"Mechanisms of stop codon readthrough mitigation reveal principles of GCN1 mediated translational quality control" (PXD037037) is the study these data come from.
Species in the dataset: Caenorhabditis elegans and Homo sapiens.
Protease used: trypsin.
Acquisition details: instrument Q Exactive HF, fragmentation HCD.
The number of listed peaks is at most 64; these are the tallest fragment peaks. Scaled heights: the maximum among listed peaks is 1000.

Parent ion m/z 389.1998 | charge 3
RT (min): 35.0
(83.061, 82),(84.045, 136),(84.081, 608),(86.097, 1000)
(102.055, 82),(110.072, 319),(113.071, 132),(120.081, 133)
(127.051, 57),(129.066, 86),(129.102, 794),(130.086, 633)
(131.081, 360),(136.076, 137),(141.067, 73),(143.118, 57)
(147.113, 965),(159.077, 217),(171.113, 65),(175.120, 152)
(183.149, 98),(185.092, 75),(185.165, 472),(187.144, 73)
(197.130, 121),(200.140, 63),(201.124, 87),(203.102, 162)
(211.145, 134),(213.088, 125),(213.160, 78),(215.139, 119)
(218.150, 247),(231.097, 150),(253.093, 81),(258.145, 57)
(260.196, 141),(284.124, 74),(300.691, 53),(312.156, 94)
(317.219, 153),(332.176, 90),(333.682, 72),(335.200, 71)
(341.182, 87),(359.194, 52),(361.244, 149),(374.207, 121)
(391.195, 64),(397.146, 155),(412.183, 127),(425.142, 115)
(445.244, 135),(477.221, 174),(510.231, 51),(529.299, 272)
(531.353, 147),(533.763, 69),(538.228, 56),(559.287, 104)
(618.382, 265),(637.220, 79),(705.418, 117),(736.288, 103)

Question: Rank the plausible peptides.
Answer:
1. VLGDDHPDVAK [0.99]

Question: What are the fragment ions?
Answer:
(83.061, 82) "?",(84.045, 136) "?",(84.081, 608) "K-NH3 immonium",(86.097, 1000) "L/I immonium"
(102.055, 82) "?",(110.072, 319) "H immonium",(113.071, 132) "?",(120.081, 133) "?"
(127.051, 57) "?",(129.066, 86) "?",(129.102, 794) "y1-H2O",(130.086, 633) "y1-NH3"
(131.081, 360) "?",(136.076, 137) "?",(141.067, 73) "?",(143.118, 57) "int(LG-CO)"
(147.113, 965) "y1",(159.077, 217) "?",(171.113, 65) "int(LG)",(175.120, 152) "?"
(183.149, 98) "?",(185.092, 75) "int(PD-CO)",(185.165, 472) "a2",(187.144, 73) "?"
(197.130, 121) "?",(200.140, 63) "y2-H2O",(201.124, 87) "y2-NH3",(203.102, 162) "?"
(211.145, 134) "?",(213.088, 125) "int(PD)",(213.160, 78) "b2",(215.139, 119) "?"
(218.150, 247) "y2",(231.097, 150) "?",(253.093, 81) "int(DH)",(258.145, 57) "?"
(260.196, 141) "?",(284.124, 74) "?",(300.691, 53) "?",(312.156, 94) "int(PDV)"
(317.219, 153) "y3",(332.176, 90) "?",(333.682, 72) "y6++",(335.200, 71) "?"
(341.182, 87) "?",(359.194, 52) "?",(361.244, 149) "?",(374.207, 121) "?"
(391.195, 64) "y7++",(397.146, 155) "?",(412.183, 127) "?",(425.142, 115) "int(GDDH)"
(445.244, 135) "?",(477.221, 174) "y9++",(510.231, 51) "?",(529.299, 272) "y5"
(531.353, 147) "?",(533.763, 69) "y10++",(538.228, 56) "?",(559.287, 104) "?"
(618.382, 265) "?",(637.220, 79) "?",(705.418, 117) "?",(736.288, 103) "?"